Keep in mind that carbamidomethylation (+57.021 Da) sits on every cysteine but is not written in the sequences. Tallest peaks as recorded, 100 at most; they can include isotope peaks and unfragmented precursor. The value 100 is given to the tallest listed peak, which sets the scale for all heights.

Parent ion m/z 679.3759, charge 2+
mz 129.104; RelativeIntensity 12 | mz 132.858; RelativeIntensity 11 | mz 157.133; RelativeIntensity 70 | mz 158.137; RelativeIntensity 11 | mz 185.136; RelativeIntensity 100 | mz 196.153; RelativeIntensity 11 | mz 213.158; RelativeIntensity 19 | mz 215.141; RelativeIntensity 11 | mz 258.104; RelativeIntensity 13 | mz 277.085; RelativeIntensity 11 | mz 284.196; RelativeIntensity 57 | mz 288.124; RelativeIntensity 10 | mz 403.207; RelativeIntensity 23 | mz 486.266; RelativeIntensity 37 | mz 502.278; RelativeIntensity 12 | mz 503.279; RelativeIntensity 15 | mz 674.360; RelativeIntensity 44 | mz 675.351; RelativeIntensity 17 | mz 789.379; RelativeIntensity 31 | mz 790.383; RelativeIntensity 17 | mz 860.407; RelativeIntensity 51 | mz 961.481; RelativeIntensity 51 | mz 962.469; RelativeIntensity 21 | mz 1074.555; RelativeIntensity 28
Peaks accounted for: 157.133: a2, 158.137: a2 M+1, 213.158: int IV, 215.141: int LT, 284.196: b3, 403.207: y4, 502.278: y5, 674.360: y7, 789.379: y8, 790.383: y8 M+1, 860.407: y9, 961.481: y10, 1074.555: y11
First choice: AIVLTADATVGGNR, confident, 99%
Modified residues: none | Backbone bonds with an ion: 7 of 13 | Protein match: L-lactate oxidase (lctO, A0A0H2ZRA5) | Residues: 163-176 | Residues whose order the peaks leave open: A1-V3, A8-T9, G11-R14

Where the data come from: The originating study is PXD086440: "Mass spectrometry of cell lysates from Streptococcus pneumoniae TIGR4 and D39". The study covers Streptococcus pneumoniae TIGR4 and Streptococcus pneumoniae D39. Sample details: strain: TIGR4; genotype: wild type; material: cell lysate; extract: size-exclusion fractions 4-5, >10 kDa, SDS-PAGE band. Proteolysis was carried out with trypsin. These spectra were measured on Q Exactive HF.